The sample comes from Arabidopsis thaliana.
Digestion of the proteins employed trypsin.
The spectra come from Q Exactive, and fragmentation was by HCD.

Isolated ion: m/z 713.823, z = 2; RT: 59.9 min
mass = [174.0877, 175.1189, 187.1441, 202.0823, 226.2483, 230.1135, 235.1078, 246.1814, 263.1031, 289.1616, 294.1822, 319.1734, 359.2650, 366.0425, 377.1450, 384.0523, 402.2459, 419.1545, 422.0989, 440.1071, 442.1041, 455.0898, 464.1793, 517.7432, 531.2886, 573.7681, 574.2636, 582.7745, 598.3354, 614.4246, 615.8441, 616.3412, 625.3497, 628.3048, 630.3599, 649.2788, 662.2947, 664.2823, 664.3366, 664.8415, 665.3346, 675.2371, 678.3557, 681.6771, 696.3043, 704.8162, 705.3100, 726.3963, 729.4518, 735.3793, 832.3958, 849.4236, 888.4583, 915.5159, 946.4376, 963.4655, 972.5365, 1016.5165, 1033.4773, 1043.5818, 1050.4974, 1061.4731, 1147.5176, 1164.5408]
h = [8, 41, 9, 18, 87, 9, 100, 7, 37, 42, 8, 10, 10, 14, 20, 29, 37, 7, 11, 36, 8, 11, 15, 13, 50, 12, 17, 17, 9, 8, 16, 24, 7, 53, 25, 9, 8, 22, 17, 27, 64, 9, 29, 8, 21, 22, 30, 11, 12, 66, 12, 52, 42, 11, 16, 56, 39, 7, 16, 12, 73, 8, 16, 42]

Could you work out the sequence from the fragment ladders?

Since the precursor at m/z 713.823 has charge 2+, its neutral mass is 1425.631 Da.

y-ion series, C-terminus onward, starting at 19.018 (water plus a proton):
y1 175.1189: +156.1011 = R
y2 289.1616: +114.0427 = N
y3 402.2459: +113.0843 = L/I
y4 531.2886: +129.0427 = E
y5 678.3557: +147.0671 = F
y6 735.3793: +57.0236 = G
y7 849.4236: +114.0443 = N
y8 963.4655: +114.0419 = N
y9 1050.4974: +87.0319 = S
y10 1164.5408: +114.0434 = N
Step from the final y ion to the whole peptide (MH+): 262.10 = possibly D + F, or M + M (order not shown)

Reading the b ions from the N-terminus, with a proton (1.007) as the start:
b2 263.1031: +262.0958 = possibly D + F, or M + M (order not shown)
b3 377.1450: +114.0419 = N
b4 464.1793: +87.0343 = S

Reading, N- to C-terminus: (262.0958 Da)NSNNGFELNR (unresolved stretches are given as masses). L = Leu or Ile.

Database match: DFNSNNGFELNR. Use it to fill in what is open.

DF accounts for the 262.0958 gap (calc. 262.095).
Peptide mass: 1425.627 Da (calculated).

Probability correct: 0.99
What each peak is:
- internal-NS-CO, 174.0877
- y1, 175.1189
- internal-NS, 202.0823
- a2, 235.1078
- b2, 263.1031
- y2, 289.1616
- b3, 377.1450
- y3, 402.2459
- b4, 464.1793
- y4, 531.2886
- y10-H2O++, 573.7681
- y10-NH3++, 574.2636
- y10++, 582.7745
- b6-NH3, 675.2371
- y5, 678.3557
- p-H2O++, 704.8162
- p-NH3++, 705.3100
- y6, 735.3793
- y7-NH3, 832.3958
- y7, 849.4236
- y8-NH3, 946.4376
- y8, 963.4655
- y9-NH3, 1033.4773
- y9, 1050.4974
- y10-NH3, 1147.5176
- y10, 1164.5408